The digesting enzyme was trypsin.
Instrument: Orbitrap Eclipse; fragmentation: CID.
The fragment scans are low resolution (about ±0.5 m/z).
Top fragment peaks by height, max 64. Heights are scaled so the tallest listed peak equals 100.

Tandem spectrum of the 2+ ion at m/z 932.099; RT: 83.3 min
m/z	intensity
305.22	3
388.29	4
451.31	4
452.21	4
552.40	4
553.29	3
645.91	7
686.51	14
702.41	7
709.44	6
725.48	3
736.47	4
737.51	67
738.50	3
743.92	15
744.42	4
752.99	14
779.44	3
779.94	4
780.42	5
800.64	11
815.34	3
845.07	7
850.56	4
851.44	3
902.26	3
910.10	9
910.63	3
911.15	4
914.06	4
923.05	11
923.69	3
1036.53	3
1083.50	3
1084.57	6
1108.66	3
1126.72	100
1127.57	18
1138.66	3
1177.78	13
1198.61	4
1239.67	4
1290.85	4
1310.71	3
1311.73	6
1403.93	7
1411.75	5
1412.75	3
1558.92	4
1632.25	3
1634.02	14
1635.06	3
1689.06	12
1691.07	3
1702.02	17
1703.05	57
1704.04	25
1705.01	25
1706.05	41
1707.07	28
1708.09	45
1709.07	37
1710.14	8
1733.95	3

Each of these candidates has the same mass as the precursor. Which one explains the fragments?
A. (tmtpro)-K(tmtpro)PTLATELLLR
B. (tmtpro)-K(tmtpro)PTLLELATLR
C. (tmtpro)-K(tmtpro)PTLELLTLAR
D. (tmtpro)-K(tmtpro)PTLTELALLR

Option: C; peptide: (tmtpro)-K(tmtpro)PTLELLTLAR.

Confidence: 99%
Marked peaks: 686.51 y6 | 1126.72 y10 | 737.51 b1 +(tmtpro)-K(tmtpro) | 1177.78 b5 | 1290.85 b6 +L | 1403.93 b7 +L | 752.99 b8²⁺ +T | 1689.06 b10 +LA | 845.07 b10²⁺ | 910.63 y8-H2O | 1108.66 y10-H2O | 800.64 b9-H2O²⁺ | 709.44 a1 | 923.05 precursor-H2O²⁺ | 738.50 b1 13C | 1127.57 y10 13C